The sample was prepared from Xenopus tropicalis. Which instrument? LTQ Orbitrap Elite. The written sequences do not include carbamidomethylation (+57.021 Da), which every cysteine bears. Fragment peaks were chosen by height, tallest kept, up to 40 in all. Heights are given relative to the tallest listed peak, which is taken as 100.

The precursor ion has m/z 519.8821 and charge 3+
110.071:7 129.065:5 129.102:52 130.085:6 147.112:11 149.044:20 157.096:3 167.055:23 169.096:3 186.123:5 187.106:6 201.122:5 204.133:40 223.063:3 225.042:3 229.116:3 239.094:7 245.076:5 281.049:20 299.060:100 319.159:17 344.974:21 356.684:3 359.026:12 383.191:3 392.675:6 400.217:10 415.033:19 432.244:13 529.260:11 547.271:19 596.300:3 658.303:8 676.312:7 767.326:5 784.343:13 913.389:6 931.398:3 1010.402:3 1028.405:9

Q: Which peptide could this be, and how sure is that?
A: KGVDEAS(+79.97)DEDLDGK
Match confidence: 0.99

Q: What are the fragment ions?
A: 147.11 -> y1 | 204.13 -> y2 | 319.16 -> y3 | 432.24 -> y4 | 547.27 -> y5 | 676.31 -> y6 | 186.12 -> b2 | 400.22 -> b4 | 529.26 -> b5 | 129.10 -> y1-H2O | 130.09 -> y1-NH3 | 187.11 -> y2-NH3 | 658.30 -> y6-H2O | 931.40 -> y9-H3PO4 | 169.10 -> b2-NH3 | 383.19 -> b4-NH3 | 784.34 -> b8-H3PO4 | 392.68 -> b8-H3PO4^2 | 913.39 -> b9-H3PO4 | 1028.41 -> b10-H3PO4

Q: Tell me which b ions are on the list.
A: b2, b4 and b5.

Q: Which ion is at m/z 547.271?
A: The peak at m/z 547.271 is the ion y5, which here means the last 5 residues (DLDGK), charge 1+.

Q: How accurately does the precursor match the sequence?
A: Theoretical m/z = 519.8821, thus error = +0.1 ppm.

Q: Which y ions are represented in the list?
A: y1, y2, y3, y4, y5 and y6.